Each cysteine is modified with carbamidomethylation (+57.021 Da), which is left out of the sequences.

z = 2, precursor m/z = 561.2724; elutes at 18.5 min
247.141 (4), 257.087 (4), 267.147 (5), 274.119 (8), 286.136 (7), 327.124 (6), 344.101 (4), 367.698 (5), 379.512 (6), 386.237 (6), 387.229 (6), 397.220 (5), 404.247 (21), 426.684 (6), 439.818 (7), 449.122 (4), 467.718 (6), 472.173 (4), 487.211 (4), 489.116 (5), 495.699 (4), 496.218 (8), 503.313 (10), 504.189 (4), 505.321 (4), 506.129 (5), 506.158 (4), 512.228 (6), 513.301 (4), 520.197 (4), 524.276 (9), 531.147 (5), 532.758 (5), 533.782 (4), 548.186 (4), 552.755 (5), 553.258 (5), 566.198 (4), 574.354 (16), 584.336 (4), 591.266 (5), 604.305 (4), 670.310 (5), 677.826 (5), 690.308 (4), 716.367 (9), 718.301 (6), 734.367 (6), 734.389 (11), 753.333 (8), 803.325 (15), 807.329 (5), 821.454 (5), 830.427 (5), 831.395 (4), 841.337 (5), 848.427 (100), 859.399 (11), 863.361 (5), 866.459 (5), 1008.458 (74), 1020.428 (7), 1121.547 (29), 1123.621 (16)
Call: ICNCAVGTVK (0.99)
Mods: only the fixed ones
Molecular formula: C45H80N14O15S2
Monoisotopic mass: 1120.5369 Da
Protein match: RNA polymerase EcfG family sigma factor sigT (sigT, A0A0H3CDS0)
Organism: Caulobacter vibrioides
Precursor neutral mass: 1120.530 Da
Peptide ends: one end was not made by the enzyme
Stretches of unproven order: G7-K10
Fragment assignments: 404.247: y4 | 503.313: y5 | 574.354: y6 | 734.389: y7 | 367.698: y7++ | 848.427: y8 | 1008.458: y9 | 274.119: b2 | 548.186: b4 | 718.301: b6 | 386.237: y4-H2O | 387.229: y4-NH3 | 716.367: y7-H2O | 830.427: y8-H2O | 831.395: y8-NH3 | 496.218: y9-NH3++ | 520.197: a4 | 690.308: a6 | 552.755: precursor-NH3++ | 1121.547: precursor | 553.258: precursor-NH3++ isotope

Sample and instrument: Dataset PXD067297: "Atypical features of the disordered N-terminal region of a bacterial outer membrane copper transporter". In terms of species, the sample is from Caulobacter vibrioides NA1000. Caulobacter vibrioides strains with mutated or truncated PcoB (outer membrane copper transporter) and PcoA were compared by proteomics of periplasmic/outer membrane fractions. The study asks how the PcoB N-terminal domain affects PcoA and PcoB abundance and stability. Conditions of this sample: strain: NA1000; medium: PYE. Digestion protease: trypsin. Spectra were acquired on timsTOF Pro.